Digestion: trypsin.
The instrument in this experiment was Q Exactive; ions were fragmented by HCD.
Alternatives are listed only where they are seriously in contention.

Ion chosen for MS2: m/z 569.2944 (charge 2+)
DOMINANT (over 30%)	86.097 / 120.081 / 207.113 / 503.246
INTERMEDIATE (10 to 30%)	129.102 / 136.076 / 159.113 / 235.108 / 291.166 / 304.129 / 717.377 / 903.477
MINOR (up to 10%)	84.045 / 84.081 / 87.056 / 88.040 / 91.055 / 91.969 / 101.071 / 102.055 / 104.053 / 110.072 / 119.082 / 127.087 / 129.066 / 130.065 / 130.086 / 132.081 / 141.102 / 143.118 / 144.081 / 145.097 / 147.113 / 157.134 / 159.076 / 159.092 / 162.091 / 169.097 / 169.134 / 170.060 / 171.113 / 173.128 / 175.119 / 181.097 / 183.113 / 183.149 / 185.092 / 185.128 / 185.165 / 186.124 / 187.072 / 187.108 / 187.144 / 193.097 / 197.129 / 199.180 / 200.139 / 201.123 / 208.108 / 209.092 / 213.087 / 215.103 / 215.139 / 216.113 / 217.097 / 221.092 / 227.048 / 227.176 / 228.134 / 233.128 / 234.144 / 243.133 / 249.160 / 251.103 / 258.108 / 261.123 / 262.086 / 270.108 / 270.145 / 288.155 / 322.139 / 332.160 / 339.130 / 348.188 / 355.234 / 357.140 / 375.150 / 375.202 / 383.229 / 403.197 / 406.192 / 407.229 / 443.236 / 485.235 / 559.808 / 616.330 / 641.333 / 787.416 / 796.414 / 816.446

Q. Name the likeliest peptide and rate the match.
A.
- SFSVTLPDGSK (confidence 0.99)

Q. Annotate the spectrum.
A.
y1: 147.113
y2: 234.144
y3: 291.166
y4: 406.192
y5: 503.246
y6: 616.330
y7: 717.377
y8: 816.446
y9: 903.477
b2: 235.108
b3: 322.139
y1-H2O: 129.102
y1-NH3: 130.086
y5-H2O: 485.235
y9-H2O++: 443.236
b2-H2O: 217.097
b3-H2O: 304.129
b4-H2O: 403.197
a2: 207.113
internal-SV-CO: 159.113
internal-SV-H2O: 169.097
internal-VT-CO: 173.128
internal-VT-H2O: 183.113
internal-PD-CO: 185.092
internal-SV: 187.108
internal-TL-CO: 187.144
internal-TL-H2O: 197.129
internal-VT: 201.123
internal-PD: 213.087
internal-TL: 215.139
internal-PDG: 270.108
internal-SVT-H2O: 270.145
internal-SVT: 288.155
internal-PDGS: 357.140
imm K-NH3: 84.081
imm L/I: 86.097
imm D: 88.040
imm F: 120.081

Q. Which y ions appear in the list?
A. y1, y2, y3, y4, y5, y6, y7, y8 and y9.

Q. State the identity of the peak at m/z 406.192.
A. The signal at m/z 406.192 corresponds to y4, namely the last 4 residues (DGSK), charge 1+.

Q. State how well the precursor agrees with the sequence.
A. The m/z calculates to 569.2930, so the error is +2.5 ppm.